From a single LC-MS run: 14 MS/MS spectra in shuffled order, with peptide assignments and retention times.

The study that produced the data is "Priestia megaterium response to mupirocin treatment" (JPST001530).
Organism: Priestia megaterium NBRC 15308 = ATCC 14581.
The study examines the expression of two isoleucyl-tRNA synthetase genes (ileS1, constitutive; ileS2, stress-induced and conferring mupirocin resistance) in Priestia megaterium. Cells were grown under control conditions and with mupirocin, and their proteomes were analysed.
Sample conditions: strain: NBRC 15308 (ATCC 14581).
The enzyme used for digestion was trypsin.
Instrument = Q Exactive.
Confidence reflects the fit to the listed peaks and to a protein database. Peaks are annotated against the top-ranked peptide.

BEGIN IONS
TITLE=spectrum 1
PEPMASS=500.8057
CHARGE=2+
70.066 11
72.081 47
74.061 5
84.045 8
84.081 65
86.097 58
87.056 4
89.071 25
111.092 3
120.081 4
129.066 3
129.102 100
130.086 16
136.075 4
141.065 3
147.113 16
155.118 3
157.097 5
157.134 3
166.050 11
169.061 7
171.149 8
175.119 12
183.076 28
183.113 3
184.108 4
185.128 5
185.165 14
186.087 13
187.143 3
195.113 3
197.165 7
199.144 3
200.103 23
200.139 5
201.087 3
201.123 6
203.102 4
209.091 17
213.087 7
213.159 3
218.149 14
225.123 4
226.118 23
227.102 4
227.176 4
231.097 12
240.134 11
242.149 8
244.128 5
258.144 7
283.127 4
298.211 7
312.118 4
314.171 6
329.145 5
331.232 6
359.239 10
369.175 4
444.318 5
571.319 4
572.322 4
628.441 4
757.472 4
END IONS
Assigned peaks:
y1 +K	147.113
y2 +A	218.149
y3 +L	331.232
y4 +L	444.318
y6 +AI	628.441
y7 +E	757.472
b2 +DK	244.128
y1-H2O	129.102
y1-NH3	130.086
y2-H2O	200.139
y2-NH3	201.123
b2-H2O	226.118
b2-NH3	227.102
int. AIL	298.211
int. EAI	314.171
immonium E-H2O	84.045
immonium K-NH3	84.081
immonium L/I	86.097
Leading candidate: DKEAILLAK
Confidence in the match: firm
Close rivals: none
RT: 25.9 min

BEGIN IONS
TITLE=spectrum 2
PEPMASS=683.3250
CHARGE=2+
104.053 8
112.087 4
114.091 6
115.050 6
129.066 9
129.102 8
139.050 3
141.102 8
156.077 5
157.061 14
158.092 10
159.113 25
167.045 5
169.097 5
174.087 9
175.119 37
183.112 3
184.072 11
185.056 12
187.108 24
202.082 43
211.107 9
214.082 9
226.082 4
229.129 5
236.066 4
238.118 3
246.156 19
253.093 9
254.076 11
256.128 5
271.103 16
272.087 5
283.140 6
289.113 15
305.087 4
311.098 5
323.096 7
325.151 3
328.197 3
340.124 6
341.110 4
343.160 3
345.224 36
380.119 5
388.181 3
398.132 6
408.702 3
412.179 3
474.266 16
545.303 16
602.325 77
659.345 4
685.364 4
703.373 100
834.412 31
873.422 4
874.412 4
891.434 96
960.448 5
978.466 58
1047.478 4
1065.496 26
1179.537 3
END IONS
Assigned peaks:
y1 +R	175.119
y2 +A	246.156
y3 +V	345.224
y4 +E	474.266
y5 +A	545.303
y6 +G	602.325
y7 +T	703.373
y8 +M	834.412
y9 +G	891.434
y10 +S	978.466
y11 +S	1065.496
y12 +N	1179.537
b2 +VS	187.108
b4 +NS	388.181
y1-NH3	158.092
y2-NH3	229.129
y3-NH3	328.197
y7-H2O	685.364
y8-H2O++	408.702
y9-H2O	873.422
y9-NH3	874.412
y10-H2O	960.448
y11-H2O	1047.478
b2-H2O	169.097
b3-H2O	283.140
a2	159.113
int. GA	129.066
int. SN-CO	174.087
int. SN-H2O	184.072
int. SN	202.082
int. SNS-H2O	271.103
int. SNS	289.113
immonium M	104.053
immonium R-NH3	112.087
Leading candidate: VSNSSGMTGAEVAR
Confidence in the match: firm
Close rivals: none
RT: 20.0 min

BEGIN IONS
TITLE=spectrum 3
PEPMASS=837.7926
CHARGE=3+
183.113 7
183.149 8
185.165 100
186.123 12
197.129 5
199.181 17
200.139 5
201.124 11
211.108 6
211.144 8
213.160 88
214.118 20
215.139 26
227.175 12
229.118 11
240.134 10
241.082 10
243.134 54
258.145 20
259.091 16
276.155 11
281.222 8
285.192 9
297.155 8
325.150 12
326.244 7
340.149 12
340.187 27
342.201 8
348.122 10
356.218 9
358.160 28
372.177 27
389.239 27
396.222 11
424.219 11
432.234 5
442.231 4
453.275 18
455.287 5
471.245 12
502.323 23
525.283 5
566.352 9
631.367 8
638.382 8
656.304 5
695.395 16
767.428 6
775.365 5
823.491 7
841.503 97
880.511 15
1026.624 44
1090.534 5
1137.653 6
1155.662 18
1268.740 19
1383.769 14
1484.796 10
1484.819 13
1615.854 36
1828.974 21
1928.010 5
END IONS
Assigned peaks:
y2 +EK	276.155
y3 +L	389.239
y4 +I	502.323
y5 +E	631.367
y7 +PL	841.503
y9 +GK	1026.624
y10 +E	1155.662
y11 +L	1268.740
y12 +D	1383.769
y13 +T	1484.819
y14 +M	1615.854
y17 +GGV	1828.974
b2 +VL	213.160
b3 +I	326.244
b4 +E	455.287
y2-H2O	258.145
y7-H2O	823.491
y10-H2O	1137.653
a2	185.165
int. PL-CO	183.149
int. GK	186.123
int. LI-CO	199.181
int. EV-CO	201.124
int. EV-H2O	211.108
int. PL	211.144
int. VGG	214.118
int. IE-CO	215.139
int. LI	227.175
int. EV	229.118
int. EE-H2O	241.082
int. IE	243.134
int. EE	259.091
int. EEV-H2O	340.149
int. PLE	340.187
int. MTD	348.122
int. LIE	356.218
int. EEV	358.160
int. IEE	372.177
int. IEEV	471.245
int. PLEIL	566.352
int. PLEILE	695.395
Leading candidate: VLIEEVGGVMTDLEGKPLEILEK
Confidence in the match: firm
Close rivals: none
RT: 101.5 min

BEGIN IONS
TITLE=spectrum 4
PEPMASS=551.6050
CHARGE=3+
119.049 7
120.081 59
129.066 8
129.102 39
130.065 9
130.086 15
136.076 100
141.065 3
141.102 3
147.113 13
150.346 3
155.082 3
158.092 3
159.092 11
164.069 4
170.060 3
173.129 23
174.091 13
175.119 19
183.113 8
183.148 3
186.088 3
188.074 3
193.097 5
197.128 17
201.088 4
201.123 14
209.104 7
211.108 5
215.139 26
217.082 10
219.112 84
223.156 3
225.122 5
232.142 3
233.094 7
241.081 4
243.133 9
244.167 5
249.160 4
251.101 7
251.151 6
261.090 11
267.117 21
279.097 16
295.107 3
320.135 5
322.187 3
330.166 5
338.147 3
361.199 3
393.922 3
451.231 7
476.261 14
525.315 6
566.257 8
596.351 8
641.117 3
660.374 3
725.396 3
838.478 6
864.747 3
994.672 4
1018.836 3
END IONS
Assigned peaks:
y1 +K	147.113
y4 +HIQ	525.315
y5 +A	596.351
y6 +E	725.396
y7 +I	838.478
b2 +YM	295.107
y1-H2O	129.102
y1-NH3	130.086
a2	267.117
int. EAH-H2O	320.135
int. AHI	322.187
int. EAH	338.147
int. IEAH	451.231
immonium Y	136.076
Leading candidate: YMELYDIEAHIQK
Confidence in the match: firm
Close rivals: none
RT: 73.1 min

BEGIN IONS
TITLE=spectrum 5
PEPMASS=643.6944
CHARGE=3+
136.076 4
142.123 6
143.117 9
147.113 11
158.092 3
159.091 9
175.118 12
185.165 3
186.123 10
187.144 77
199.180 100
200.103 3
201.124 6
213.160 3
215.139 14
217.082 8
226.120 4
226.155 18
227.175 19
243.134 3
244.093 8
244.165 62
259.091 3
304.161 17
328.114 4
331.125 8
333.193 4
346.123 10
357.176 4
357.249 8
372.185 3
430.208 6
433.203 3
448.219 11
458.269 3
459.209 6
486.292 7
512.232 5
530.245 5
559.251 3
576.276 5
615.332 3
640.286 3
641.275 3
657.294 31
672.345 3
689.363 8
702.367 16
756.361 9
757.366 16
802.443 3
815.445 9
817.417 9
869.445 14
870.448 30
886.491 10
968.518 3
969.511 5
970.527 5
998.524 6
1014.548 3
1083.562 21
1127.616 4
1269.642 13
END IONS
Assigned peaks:
y1 +K	147.113
y2 +P	244.165
y3 +L	357.249
y4 +E	486.292
y5 +E	615.332
y6 +S	702.367
y7 +L	815.445
y8 +A	886.491
y9 +Q	1014.548
b2 +LI	227.175
b7	802.443
b8++ +L	458.269
y2-H2O	226.155
a2	199.180
int. SEE-H2O	328.114
int. FGK	333.193
int. SEE	346.123
int. DQL	357.176
int. KDQ	372.185
int. FGKD	448.219
int. LSEE	459.209
Leading candidate: LIFGKDQLQALSEELPK
Confidence in the match: firm
Close rivals: none
Likely co-fragmented peptide: TLTGGDLWNVLVSHEER, 3+, precursor 642.66. Ions: y1 175.118, b2 215.139, y2 304.161, y3 433.203, y5 657.294, y6 756.361, y7 869.445, y8 968.518
RT: 95.9 min

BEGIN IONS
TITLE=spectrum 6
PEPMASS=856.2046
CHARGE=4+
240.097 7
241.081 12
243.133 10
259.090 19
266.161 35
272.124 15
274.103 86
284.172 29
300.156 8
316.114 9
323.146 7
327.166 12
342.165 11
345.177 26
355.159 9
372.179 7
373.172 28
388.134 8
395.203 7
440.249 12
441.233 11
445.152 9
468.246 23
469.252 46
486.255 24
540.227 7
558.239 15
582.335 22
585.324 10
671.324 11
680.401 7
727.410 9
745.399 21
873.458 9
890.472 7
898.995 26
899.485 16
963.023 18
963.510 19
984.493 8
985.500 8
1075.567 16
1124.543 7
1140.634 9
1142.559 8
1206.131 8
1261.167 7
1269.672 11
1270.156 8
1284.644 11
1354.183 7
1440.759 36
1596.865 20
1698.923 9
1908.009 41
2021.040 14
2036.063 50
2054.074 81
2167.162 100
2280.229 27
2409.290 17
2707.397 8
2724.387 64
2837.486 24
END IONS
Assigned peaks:
y2 +HK	284.172
y4 +GQ	469.252
y5 +I	582.335
y6 +Y	745.399
y7 +Q	873.458
y12	1440.759
y13 +R	1596.865
y15++ +SL	898.995
y16++ +Q	963.023
y17 +E	2054.074
y18 +I	2167.162
y19 +I	2280.229
y19++	1140.634
y20 +E	2409.290
y21++ +E	1269.672
y23 +GE	2724.387
y24 +L	2837.486
b5	486.255
b6 +V	585.324
b11	1142.559
y2-H2O	266.161
y3-NH3	395.203
y8-NH3	984.493
y15-NH3++	890.472
y16-NH3	1908.009
y17-H2O	2036.063
y18-NH3++	1075.567
y21-NH3++	1261.167
y23-NH3	2707.397
y23-NH3++	1354.183
b5-H2O	468.246
b7-H2O	680.401
b11-H2O	1124.543
int. EI	243.133
int. GDV	272.124
int. TGD	274.103
int. LGE	300.156
int. GEE	316.114
int. GQH	323.146
int. PQT	327.166
int. EEI	372.179
int. VTGD	373.172
int. EEE	388.134
int. PQTL	440.249
y8-NH3 M+1	985.500
Leading candidate: IVTGDVLGEEEIIEQSLRPQTLQQYIGQHK
Confidence in the match: firm
Close rivals: none
RT: 99.0 min

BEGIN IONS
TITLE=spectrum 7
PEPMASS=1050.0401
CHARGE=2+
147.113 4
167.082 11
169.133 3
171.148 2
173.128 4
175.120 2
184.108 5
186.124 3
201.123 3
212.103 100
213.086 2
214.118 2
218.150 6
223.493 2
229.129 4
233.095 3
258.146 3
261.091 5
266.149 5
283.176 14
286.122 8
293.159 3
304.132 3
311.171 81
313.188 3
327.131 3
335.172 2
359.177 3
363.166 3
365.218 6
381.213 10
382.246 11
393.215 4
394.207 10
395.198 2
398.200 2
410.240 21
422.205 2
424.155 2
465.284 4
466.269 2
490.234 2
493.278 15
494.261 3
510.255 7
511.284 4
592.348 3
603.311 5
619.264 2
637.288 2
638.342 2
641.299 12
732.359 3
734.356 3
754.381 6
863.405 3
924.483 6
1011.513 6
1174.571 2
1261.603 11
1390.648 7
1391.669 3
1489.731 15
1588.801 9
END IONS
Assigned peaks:
y1 +K	147.113
y2 +A	218.150
y3 +Y	381.213
y4 +E	510.255
y5 +M	641.299
y6 +L	754.381
y8 +GL	924.483
y9 +S	1011.513
y10 +Y	1174.571
y11 +S	1261.603
y12 +E	1390.648
y13 +V	1489.731
y14 +V	1588.801
b2 +SL	201.123
b5 +PNV	511.284
b4-H2O	394.207
b4-NH3	395.198
b5-H2O	493.278
b5-NH3	494.261
b6-H2O	592.348
a2	173.128
int. SGL	258.146
int. PNV	311.171
int. NVV	313.188
int. PNVV	410.240
int. MEY	424.155
Leading candidate: SLPNVVVESYSGLLMEYAK
Confidence in the match: firm
Close rivals: none
RT: 103.3 min

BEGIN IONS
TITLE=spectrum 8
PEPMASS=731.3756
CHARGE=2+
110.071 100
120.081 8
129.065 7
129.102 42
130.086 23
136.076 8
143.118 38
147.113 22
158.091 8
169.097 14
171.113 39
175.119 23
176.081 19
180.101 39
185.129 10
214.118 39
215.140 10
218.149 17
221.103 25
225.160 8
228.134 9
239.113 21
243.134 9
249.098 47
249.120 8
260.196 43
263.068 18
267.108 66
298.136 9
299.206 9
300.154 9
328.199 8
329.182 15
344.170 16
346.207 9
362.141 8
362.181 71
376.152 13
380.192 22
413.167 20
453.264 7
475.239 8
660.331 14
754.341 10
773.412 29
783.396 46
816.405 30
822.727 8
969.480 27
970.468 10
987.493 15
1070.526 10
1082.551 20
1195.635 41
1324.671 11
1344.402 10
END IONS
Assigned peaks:
y1 +R	175.119
y7	783.396
y8 +W	969.480
y9 +L	1082.551
y10 +L	1195.635
y11 +E	1324.671
b2 +HE	267.108
b3 +L	380.192
y1-NH3	158.091
b2-H2O	249.098
b3-H2O	362.181
a2	239.113
int. LT	215.140
int. EL	243.134
immonium H	110.071
immonium Y	136.076
Leading candidate: HELLWYGSSLTR
Confidence in the match: firm
Close rivals: none
RT: 62.4 min

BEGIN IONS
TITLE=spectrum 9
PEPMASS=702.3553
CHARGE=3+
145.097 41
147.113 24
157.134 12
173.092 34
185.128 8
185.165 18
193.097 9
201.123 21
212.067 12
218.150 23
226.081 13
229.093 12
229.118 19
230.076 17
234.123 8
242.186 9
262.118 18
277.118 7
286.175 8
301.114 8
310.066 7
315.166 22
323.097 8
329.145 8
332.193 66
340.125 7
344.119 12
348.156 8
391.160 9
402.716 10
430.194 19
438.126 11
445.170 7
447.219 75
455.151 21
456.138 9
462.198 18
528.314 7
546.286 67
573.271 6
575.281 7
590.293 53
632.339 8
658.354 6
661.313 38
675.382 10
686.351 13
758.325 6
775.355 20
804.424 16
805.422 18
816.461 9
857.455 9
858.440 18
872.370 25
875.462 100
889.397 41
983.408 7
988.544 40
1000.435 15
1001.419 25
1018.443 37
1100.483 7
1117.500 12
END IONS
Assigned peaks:
y1 +K	147.113
y2 +A	218.150
y3 +N	332.193
y4 +D	447.219
y5 +V	546.286
y6 +D	661.313
y7 +N	775.355
y8 +N	889.397
y9 +E	1018.443
y10 +V	1117.500
b2 +TA	173.092
b3 +I	286.175
b5 +KN	528.314
b6 +F	675.382
b7 +E	804.424
b7++	402.716
b8 +A	875.462
b9 +L	988.544
y2-NH3	201.123
y3-NH3	315.166
y4-NH3	430.194
y7-NH3	758.325
y8-NH3	872.370
y9-H2O	1000.435
y9-NH3	1001.419
y10-NH3	1100.483
b6-NH3	658.354
b8-H2O	857.455
b8-NH3	858.440
a2	145.097
int. AI-CO	157.134
int. AI	185.128
int. NN	229.093
int. VE	229.118
int. ND	230.076
int. NF-CO	234.123
int. IK	242.186
int. NF	262.118
int. FE	277.118
int. DNA	301.114
int. NDV	329.145
int. NND	344.119
int. FEA	348.156
int. NFE	391.160
int. NFEA	462.198
Leading candidate: TAIKNFEALVENNDVDNAK
Confidence in the match: firm
Close rivals: none
RT: 68.2 min

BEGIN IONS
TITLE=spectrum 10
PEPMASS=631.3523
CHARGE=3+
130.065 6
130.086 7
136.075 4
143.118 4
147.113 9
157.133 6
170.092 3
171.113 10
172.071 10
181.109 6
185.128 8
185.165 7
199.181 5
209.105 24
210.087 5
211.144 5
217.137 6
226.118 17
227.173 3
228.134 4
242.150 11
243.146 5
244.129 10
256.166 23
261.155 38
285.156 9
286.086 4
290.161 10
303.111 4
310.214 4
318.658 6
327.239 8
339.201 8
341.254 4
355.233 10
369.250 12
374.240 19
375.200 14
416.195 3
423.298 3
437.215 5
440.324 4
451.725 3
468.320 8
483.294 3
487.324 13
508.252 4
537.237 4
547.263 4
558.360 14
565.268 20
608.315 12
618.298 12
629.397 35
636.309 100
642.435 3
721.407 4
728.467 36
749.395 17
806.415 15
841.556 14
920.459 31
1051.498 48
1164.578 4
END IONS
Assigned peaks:
y1 +K	147.113
y2 +N	261.155
y3 +L	374.240
y4 +L	487.324
y5 +A	558.360
y6 +A	629.397
y7 +V	728.467
y8 +L	841.556
b2 +HA	209.105
b4 +VE	437.215
b5 +A	508.252
b6 +G	565.268
b7 +A	636.309
b7++	318.658
b8 +I	749.395
b8++	375.200
b9 +G	806.415
b10 +N	920.459
b11 +M	1051.498
b12 +L	1164.578
y1-NH3	130.086
y2-H2O	243.146
y2-NH3	244.129
b3-H2O	290.161
b6-H2O	547.263
b7-H2O	618.298
b10-H2O++	451.725
a2	181.109
a7	608.315
int. AV-CO	143.118
int. AI-CO	157.133
int. AV	171.113
int. GN	172.071
int. AI	185.128
int. LL-CO	199.181
int. LL	227.173
int. LN	228.134
int. GAI	242.150
int. AAL	256.166
int. IGN	285.156
int. GNM	303.111
int. LVAA	355.233
int. AALL	369.250
int. IGNM	416.195
Leading candidate: HAVEAGAIGNMLVAALLNK
Confidence in the match: firm
Close rivals: none
RT: 100.2 min

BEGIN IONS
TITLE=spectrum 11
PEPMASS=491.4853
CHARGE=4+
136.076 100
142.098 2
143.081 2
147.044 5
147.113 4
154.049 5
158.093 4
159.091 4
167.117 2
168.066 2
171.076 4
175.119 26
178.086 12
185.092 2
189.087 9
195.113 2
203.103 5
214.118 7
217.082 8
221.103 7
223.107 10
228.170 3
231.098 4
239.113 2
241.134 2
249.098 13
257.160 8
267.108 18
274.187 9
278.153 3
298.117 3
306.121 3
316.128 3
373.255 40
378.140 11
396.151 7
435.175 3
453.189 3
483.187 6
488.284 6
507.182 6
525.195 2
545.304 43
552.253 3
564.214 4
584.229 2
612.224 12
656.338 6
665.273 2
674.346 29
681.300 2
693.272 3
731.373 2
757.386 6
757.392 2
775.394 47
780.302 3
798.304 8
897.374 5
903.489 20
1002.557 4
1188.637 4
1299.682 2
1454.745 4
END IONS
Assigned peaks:
y1 +R	175.119
y2 +V	274.187
y3 +V	373.255
y4 +D	488.284
y5 +G	545.304
y6 +E	674.346
y7 +T	775.394
y8 +K	903.489
y9 +V	1002.557
y10 +W	1188.637
y12 +HE	1454.745
y1-NH3	158.093
y2-NH3	257.160
y6-H2O	656.338
y7-H2O	757.386
a2	223.107
int. SE-CO	189.087
int. TE-CO	203.103
int. SE	217.082
int. VK	228.170
int. TE	231.098
int. EH-CO	239.113
int. EH-H2O	249.098
int. EH	267.108
int. EW-H2O	298.117
int. EW	316.128
int. EEH-H2O	378.140
int. EEH	396.151
int. HEW-H2O	435.175
int. HEW	453.189
int. SEEH	483.187
int. EEHE	525.195
int. HEWV	552.253
immonium Y	136.076
immonium W	159.091
Leading candidate: YSEEHEWVKTEGDVVR
Confidence in the match: firm
Close rivals: none
RT: 32.7 min

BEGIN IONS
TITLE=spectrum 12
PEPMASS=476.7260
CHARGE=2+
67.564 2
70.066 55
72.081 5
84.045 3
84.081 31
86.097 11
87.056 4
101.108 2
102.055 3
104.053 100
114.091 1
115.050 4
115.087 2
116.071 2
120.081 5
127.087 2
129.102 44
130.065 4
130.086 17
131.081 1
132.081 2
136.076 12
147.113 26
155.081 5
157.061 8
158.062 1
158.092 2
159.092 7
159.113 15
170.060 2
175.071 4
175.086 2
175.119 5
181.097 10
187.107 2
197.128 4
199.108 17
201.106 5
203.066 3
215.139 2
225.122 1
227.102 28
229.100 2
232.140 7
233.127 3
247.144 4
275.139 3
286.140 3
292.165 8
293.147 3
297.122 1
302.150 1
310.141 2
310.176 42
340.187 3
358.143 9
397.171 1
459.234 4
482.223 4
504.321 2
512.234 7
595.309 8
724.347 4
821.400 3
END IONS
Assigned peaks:
y1 +K	147.113
y2 +Y	310.176
y4 +GD	482.223
y5 +I	595.309
y6 +E	724.347
y7 +P	821.400
b2 +MP	229.100
b3 +E	358.143
y1-H2O	129.102
y1-NH3	130.086
y2-H2O	292.165
y2-NH3	293.147
a2	201.106
int. PE-CO	199.108
int. PE	227.102
int. IGD	286.140
int. PEI	340.187
int. PEIGD	512.234
immonium P	70.066
immonium E-H2O	84.045
immonium K-NH3	84.081
immonium L/I	86.097
immonium K	101.108
immonium E	102.055
immonium M	104.053
immonium Y	136.076
Leading candidate: MPEIGDYK
Confidence in the match: firm
Close rivals: none
RT: 38.9 min

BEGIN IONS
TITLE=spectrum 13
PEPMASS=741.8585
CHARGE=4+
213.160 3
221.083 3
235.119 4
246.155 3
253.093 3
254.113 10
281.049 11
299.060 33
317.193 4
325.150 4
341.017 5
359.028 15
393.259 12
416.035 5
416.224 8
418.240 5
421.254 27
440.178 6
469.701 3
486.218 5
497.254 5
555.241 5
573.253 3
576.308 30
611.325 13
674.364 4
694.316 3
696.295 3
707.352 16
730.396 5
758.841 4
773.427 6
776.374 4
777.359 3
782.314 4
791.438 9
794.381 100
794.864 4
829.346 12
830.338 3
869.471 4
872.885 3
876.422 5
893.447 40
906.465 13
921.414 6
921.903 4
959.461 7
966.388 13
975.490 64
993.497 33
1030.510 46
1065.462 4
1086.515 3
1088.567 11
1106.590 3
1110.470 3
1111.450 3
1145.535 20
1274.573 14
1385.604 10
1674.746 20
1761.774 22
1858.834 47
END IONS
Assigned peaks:
y2 +AR	246.155
y3 +A	317.193
y4 +T	418.240
y6 +GT	576.308
y7 +M	707.352
y8 +S	794.381
y9 +V	893.447
y10 +H	1030.510
y11 +D	1145.535
y12 +E	1274.573
y14++ +NQ	758.841
y16 +SA	1674.746
y17 +S	1761.774
y18 +P	1858.834
b2 +VL	213.160
b4 +AH	421.254
b8	791.438
b9 +D	906.465
b10 +S	993.497
b10++	497.254
b11 +I	1106.590
y8-H2O	776.374
y8-NH3	777.359
y9-NH3	876.422
y13-NH3	1385.604
y17-NH3++	872.885
b7-H2O	674.364
b8-H2O	773.427
b10-H2O	975.490
b11-H2O	1088.567
a4	393.259
int. HP	235.119
int. DH	253.093
int. PSSVD	486.218
int. PSSVDS	573.253
Leading candidate: VLAHPSSVDSIPSSANQEDHVSMGTTAAR
Confidence in the match: firm
Close rivals: none
RT: 39.9 min

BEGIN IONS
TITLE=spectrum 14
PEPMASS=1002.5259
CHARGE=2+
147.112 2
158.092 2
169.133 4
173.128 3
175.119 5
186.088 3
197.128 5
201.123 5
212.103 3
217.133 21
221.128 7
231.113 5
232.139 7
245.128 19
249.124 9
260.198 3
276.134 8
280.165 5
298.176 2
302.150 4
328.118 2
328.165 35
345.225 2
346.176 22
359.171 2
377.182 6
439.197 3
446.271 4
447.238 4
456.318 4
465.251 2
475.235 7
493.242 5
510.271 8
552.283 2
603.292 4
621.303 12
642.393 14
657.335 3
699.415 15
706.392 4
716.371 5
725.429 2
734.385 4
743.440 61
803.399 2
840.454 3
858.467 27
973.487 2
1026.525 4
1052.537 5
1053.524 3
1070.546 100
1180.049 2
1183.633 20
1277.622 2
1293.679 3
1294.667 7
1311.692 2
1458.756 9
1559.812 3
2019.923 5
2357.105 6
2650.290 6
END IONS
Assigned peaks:
y1 +R	175.119
y2 +G	232.139
y3 +L	345.225
y4 +T	446.271
y6 +PV	642.393
y7 +T	743.440
y8 +D	858.467
y9 +D	973.487
y10 +P	1070.546
y11 +L	1183.633
y12 +Q	1311.692
y13 +F	1458.756
y14 +T	1559.812
b2 +SI	201.123
b3 +P	298.176
y1-NH3	158.092
y7-H2O	725.429
y8-H2O	840.454
y10-H2O	1052.537
y10-NH3	1053.524
y12-H2O	1293.679
y12-NH3	1294.667
b3-H2O	280.165
a2	173.128
int. PV-CO	169.133
int. PV	197.128
int. PF-CO	217.133
int. FT-CO	221.128
int. FT-H2O	231.113
int. PF	245.128
int. FT	249.124
int. FQ	276.134
int. PFT-H2O	328.165
int. PFT	346.176
int. TFQ-H2O	359.171
int. TFQ	377.182
int. PFTF	493.242
int. PFTFQ	621.303
int. PFTFQL	734.385
Leading candidate: SIPFTFQLPDDTPVTLGR
Confidence in the match: firm
Close rivals: none
RT: 101.6 min